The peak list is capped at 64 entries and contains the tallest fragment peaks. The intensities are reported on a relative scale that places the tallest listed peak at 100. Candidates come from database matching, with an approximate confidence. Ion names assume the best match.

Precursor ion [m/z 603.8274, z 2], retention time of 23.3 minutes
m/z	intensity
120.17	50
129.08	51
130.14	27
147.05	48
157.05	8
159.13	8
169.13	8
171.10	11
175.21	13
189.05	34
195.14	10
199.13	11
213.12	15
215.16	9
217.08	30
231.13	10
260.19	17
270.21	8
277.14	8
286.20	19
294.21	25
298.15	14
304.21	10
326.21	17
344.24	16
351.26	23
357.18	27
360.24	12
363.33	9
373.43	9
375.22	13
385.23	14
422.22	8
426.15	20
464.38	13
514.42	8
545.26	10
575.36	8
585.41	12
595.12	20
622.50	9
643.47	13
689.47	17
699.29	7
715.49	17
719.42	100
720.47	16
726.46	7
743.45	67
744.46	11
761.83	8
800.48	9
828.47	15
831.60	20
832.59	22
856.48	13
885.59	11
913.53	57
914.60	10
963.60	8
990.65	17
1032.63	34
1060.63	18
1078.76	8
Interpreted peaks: 147.05 -> y1+ +K; 294.21 -> y2+ +F; 351.26 -> y3+ +G; 464.38 -> y4+ +I; 270.21 -> b2+ +RL; 385.23 -> b3+ +D; 743.45 -> b7+; 856.48 -> b8+ +I; 913.53 -> b9+ +G; 1060.63 -> b10+ +F; 575.36 -> y5-H2O+; 726.46 -> b7-NH3+; 129.08 -> a1+; 357.18 -> a3+; 828.47 -> a8+; 1032.63 -> a10+ or y10-H2O+; 595.12 -> prec-H2O++; 120.17 -> immonium F; 744.46 -> b7+ isotope; 914.60 -> b9+ isotope
Assignment: RLDAGTEIGFK (prob. 99%)
Chemical formula: C53H87N15O17
Theoretical neutral mass: 1205.6404 Da
Intensity explained: 43%
Bonds covered: 6 of 10
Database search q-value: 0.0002
Protein: ATP-dependent Clp protease ATP-binding subunit ClpX (clpX, P57548)
Residues: 266-276
Measured neutral mass: 1205.640 Da
Order taken from the database: R1-L2, A4-E7

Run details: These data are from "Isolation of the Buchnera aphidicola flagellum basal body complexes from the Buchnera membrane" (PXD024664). Sampled organism(s): Buchnera aphidicola str. APS (Acyrthosiphon pisum). Proteins were proteolysed with trypsin. The measurements were made on Orbitrap Fusion. Low-resolution MS/MS; allow 0.5 m/z on fragment masses.